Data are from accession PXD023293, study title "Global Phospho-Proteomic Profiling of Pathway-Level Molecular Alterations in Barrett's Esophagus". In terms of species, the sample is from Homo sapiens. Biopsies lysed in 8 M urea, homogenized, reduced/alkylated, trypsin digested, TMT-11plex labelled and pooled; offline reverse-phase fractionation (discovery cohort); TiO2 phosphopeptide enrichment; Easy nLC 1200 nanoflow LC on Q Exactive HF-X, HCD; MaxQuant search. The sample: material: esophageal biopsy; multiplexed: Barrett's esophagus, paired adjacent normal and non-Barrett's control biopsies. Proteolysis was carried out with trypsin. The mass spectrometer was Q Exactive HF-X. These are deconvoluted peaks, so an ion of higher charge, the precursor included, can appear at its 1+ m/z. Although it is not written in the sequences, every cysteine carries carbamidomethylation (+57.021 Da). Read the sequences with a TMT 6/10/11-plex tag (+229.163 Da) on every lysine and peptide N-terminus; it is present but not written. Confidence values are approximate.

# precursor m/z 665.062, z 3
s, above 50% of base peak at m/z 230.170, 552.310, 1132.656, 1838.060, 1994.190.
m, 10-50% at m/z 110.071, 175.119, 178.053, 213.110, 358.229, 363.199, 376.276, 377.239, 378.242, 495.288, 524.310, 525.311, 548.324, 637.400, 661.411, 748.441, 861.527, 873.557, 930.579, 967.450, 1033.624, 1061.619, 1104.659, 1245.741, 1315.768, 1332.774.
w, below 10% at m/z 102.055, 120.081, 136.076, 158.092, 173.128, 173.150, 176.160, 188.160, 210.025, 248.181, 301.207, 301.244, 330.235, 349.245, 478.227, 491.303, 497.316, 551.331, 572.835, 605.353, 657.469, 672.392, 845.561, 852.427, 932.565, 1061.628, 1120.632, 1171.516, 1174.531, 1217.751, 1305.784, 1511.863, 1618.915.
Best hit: AKSQGMALSLGDK (99%)
Formula: C78[13C]12H156N19[15N]3O25S
Calculated mass: 1992.1646 Da
Matched intensity: 46%
Bonds covered: 10 of 12
Protein: Coatomer subunit beta (COPB1, P53618)
Species: Homo sapiens
Identified fragments: 230.170 -> tag ion, 301.207 -> b(1), 376.276 -> y(1), 491.303 -> y(2), 548.324 -> y(3), 661.411 -> y(4), 748.441 -> y(5), 845.561 -> a(4), 861.527 -> y(6), 873.557 -> b(4), 930.579 -> b(5), 932.565 -> y(7), 1033.624 -> a(6), 1061.619 -> b(6), 1104.659 -> a(7), 1120.632 -> y(9), 1132.656 -> b(7), 1217.751 -> a(8), 1245.741 -> b(8), 1332.774 -> b(9)